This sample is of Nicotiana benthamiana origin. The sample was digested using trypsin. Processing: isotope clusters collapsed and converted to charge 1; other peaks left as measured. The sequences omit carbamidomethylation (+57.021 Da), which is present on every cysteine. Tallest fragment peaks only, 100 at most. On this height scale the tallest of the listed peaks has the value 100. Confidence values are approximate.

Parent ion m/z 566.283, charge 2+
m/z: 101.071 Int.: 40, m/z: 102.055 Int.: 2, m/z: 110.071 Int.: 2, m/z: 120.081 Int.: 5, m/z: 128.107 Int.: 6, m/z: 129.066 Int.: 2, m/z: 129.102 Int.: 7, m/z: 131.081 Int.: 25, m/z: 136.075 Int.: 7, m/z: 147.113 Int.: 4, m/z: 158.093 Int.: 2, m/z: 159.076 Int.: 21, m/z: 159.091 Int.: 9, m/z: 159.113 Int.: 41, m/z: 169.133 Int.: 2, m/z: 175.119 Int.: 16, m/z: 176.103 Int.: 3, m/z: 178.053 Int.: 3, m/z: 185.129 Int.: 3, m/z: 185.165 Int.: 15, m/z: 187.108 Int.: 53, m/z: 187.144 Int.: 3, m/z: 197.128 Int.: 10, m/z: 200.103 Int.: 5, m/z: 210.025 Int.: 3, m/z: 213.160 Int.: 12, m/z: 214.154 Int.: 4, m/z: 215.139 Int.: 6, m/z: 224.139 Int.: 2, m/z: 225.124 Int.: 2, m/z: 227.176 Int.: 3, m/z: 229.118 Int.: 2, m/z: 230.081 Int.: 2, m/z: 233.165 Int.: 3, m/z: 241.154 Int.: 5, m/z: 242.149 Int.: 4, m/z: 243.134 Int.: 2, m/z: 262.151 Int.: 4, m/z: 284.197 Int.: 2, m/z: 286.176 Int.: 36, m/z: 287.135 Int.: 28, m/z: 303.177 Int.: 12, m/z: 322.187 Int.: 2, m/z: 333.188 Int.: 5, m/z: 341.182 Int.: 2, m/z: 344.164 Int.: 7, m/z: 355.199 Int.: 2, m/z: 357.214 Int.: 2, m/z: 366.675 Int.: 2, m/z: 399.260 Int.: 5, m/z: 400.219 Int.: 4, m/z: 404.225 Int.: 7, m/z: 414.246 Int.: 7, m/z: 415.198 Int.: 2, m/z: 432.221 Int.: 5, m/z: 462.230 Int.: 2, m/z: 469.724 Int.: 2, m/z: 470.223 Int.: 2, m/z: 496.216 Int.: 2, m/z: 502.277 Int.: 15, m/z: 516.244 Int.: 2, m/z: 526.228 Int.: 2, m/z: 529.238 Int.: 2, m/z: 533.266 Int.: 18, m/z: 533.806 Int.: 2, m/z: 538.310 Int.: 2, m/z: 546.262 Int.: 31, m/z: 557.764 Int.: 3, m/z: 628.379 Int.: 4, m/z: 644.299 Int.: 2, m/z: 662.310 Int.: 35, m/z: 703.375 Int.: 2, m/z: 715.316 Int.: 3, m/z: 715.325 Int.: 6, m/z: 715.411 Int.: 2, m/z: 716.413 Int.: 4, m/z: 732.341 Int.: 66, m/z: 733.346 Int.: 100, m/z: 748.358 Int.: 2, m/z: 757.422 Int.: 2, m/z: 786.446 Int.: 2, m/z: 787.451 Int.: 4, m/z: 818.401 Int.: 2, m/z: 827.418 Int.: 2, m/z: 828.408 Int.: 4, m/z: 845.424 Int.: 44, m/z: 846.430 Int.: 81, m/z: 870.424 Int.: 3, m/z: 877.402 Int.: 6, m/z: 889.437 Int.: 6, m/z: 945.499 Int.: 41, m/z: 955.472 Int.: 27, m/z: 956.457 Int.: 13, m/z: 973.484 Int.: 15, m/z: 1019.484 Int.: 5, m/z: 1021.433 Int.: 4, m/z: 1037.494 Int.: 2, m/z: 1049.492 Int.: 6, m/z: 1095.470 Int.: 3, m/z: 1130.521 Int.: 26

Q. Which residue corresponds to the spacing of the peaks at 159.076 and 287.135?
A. The spacing of 128.059 matches glutamine (Q), whose residue mass is 128.059.

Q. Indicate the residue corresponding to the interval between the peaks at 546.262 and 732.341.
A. Subtraction gives 186.079, which matches the residue mass of tryptophan (W) (186.079).

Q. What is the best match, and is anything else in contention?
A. SAQLWNEQR (99%)

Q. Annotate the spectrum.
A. 101.07 = immonium Q, 102.06 = immonium E, 131.08 = a2+, 158.09 = y1-NH3+, 159.08 = b2+, 159.09 = immonium W, 175.12 = y1+, 287.14 = b3+, 303.18 = y2+, 366.68 = y5++, 400.22 = b4+, 415.20 = y3-NH3+, 432.22 = y3+, 529.24 = y4-NH3+, 546.26 = y4+, 557.76 = prec-NH3++, 715.32 = y5-NH3+, 732.34 = y5+, 827.42 = y6-H2O+, 845.42 = y6+, 955.47 = y7-H2O+, 956.46 = y7-NH3+, 973.48 = y7+